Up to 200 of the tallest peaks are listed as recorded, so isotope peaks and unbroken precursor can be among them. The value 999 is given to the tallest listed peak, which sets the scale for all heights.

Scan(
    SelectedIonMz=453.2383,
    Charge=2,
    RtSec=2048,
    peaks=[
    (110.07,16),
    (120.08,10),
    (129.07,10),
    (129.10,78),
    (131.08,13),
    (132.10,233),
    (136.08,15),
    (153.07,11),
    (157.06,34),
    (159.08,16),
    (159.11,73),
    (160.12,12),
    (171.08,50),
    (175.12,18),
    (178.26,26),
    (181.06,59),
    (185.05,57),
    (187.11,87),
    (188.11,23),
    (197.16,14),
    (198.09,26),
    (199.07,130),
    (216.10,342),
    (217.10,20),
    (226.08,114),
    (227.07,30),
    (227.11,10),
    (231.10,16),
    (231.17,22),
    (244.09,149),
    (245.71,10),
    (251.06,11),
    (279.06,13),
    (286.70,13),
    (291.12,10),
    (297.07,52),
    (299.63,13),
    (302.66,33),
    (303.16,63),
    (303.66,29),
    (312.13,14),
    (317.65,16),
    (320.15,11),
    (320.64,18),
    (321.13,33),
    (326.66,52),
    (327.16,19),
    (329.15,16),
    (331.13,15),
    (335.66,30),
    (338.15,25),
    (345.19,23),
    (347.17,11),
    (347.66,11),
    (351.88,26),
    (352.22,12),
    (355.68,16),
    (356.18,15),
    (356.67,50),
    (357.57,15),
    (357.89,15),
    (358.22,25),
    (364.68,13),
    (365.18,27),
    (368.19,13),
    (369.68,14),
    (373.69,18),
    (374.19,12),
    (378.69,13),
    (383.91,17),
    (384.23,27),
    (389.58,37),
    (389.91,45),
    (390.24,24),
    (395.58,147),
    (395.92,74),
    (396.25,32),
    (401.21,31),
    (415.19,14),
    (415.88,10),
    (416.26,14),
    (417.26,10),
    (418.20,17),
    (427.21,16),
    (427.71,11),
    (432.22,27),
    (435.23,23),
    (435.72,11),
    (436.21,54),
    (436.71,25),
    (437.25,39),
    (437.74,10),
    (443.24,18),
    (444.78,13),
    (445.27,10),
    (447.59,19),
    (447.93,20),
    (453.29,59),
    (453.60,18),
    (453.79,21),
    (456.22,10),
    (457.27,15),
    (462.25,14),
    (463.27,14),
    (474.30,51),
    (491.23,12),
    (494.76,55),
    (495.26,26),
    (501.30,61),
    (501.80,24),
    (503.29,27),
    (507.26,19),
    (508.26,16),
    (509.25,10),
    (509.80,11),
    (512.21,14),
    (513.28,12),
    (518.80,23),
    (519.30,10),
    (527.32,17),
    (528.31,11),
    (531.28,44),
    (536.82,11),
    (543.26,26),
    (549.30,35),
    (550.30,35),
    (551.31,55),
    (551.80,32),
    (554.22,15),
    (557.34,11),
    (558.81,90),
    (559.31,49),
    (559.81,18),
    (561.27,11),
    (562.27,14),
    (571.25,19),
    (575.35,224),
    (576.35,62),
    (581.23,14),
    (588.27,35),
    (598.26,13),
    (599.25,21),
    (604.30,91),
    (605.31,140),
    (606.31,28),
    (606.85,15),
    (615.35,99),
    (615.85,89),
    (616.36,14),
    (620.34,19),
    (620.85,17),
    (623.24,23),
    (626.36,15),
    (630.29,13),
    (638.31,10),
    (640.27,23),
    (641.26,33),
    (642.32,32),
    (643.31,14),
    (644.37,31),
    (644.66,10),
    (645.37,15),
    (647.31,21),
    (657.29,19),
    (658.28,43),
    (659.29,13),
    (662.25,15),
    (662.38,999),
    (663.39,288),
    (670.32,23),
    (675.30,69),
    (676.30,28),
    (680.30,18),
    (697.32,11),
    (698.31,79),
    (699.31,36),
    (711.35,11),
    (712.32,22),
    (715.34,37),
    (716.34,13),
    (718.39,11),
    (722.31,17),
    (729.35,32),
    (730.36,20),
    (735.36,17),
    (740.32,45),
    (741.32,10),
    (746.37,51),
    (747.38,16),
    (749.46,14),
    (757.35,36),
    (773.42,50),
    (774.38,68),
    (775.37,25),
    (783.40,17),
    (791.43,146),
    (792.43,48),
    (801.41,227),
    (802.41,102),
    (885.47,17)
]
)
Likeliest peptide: NESTRSVL (0.99)
PTMs: none | Molecular formula: C36H64N12O15 | Calculated mass: 904.4614 Da | Matched intensity: 43% | Bond coverage: 7 of 7 | Protein: DNA replication licensing factor MCM4 (MCM4, P33991) | Location: 580-587 | Protein's organism: Homo sapiens | Stretches of unproven order: none
Marked peaks: 132.10 y1; 159.11 int(SV-CO); 160.12 int(SV-CO) iso1; 187.11 int(SV); 188.11 int(SV) iso1; 216.10 a2; 217.10 a2 iso1; 226.08 b2-H2O; 227.07 b2-NH3; 231.17 y2; 244.09 b2; 329.15 b6-H2O++; 331.13 b3; 338.15 b6++; 345.19 int(STR); 378.69 b7-H2O++; 432.22 int(STRS); 474.30 y4; 557.34 y5-H2O; 571.25 b5-NH3; 575.35 y5; 576.35 y5 iso1; 588.27 b5; 644.37 y6-H2O; 645.37 y6-H2O iso1; 647.31 a6; 657.29 b6-H2O; 658.28 b6-NH3; 659.29 b6-NH3 iso1; 662.38 y6; 663.39 y6 iso1; 675.30 b6; 676.30 b6 iso1; 757.35 b7-NH3; 773.42 y7-H2O; 774.38 b7; 791.43 y7; 792.43 y7 iso1

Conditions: Sampled organism(s): Homo sapiens. Conditions of this sample: clinical group: acute myeloid leukemia; extract: HLA-bound peptides (immunoprecipitation). Prep note: protease digestion skipped. Peptides were fragmented with HCD.